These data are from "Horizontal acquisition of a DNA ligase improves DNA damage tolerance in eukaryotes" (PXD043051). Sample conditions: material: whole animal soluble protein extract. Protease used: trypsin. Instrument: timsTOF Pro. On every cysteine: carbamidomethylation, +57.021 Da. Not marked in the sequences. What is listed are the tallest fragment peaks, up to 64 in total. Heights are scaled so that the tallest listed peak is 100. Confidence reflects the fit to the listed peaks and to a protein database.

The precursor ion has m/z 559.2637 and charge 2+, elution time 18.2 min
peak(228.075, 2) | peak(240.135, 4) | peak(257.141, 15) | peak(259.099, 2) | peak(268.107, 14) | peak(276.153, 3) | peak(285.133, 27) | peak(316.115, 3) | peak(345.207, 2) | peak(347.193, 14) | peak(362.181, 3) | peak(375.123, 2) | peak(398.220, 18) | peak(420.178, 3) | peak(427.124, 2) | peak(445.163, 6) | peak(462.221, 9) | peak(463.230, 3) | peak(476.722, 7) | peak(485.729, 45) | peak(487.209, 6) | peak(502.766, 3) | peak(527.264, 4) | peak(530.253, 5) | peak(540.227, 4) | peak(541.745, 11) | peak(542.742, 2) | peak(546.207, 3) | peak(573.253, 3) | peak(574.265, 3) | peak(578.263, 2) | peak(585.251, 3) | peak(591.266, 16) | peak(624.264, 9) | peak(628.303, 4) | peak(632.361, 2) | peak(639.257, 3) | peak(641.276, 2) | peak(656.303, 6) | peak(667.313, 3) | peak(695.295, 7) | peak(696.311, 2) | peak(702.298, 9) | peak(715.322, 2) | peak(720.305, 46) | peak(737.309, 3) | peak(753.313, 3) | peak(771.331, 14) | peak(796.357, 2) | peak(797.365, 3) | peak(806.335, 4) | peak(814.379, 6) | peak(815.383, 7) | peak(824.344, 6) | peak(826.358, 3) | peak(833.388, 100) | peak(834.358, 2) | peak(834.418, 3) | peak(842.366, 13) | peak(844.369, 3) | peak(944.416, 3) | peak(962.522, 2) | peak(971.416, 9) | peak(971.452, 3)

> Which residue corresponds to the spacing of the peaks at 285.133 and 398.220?
Gap 113.087: leucine or isoleucine (L/I), residue mass 113.084.

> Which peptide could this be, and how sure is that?
1. FHLEEDAEK - 99%

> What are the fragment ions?
a2 257.141, y2 276.153, b2 285.133, int(EDA) 316.115, y3 347.193, b3 398.220, y4 462.221, y8-H2O²⁺ 476.722, y8²⁺ 485.729, b4 527.264, y5-H2O 573.253, y5 591.266, b5 656.303, y6-H2O 702.298, y6 720.305, b6-H2O 753.313, b6 771.331, a7 814.379, y7-H2O 815.383, y7 833.388, b7 842.366, b8 971.416

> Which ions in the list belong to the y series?
y2, y3, y4, y5, y6, y7 and y8.

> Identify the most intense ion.
You are looking at y7 at m/z 833.388, which corresponds to the last 7 residues (LEEDAEK), charge 1+.